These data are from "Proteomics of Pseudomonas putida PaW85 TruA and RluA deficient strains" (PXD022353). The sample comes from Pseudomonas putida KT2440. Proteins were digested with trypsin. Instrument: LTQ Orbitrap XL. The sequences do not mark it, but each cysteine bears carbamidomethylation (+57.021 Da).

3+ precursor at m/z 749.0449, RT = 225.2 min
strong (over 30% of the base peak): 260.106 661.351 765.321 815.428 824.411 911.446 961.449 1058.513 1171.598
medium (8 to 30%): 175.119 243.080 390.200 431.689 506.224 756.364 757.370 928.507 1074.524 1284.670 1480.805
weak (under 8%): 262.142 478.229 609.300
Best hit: MQPSSAYPVLLFSYGTLQDK
Reliability: 0.99
Not ruled out: none close
Calculated monoisotopic mass: 2244.1137 Da | Explained intensity: 80% | Cleavages seen: 10 of 19 | From protein: Gamma-glutamylcyclotransferase AIG2-like domain-containing protein (PP_5724, A0A140FWS9) | Protein's organism: Pseudomonas putida | Observed mass: 2244.113 Da | Order not shown by the fragments: M1-Q2, P3-Y7, P8-V9, G15-L17, D19-K20
Matched peaks: b(2)-NH3 (243.080), b(2) (260.106), y(2) (262.142), y(3) (390.200), internal PSSAY (506.224), y(6) (661.351), b(7) (765.321), y(7) (824.411), y(8) (911.446), b(9) (961.449), y(9) (1058.513), b(10) (1074.524), y(10) (1171.598), y(11) (1284.670), y(13) (1480.805)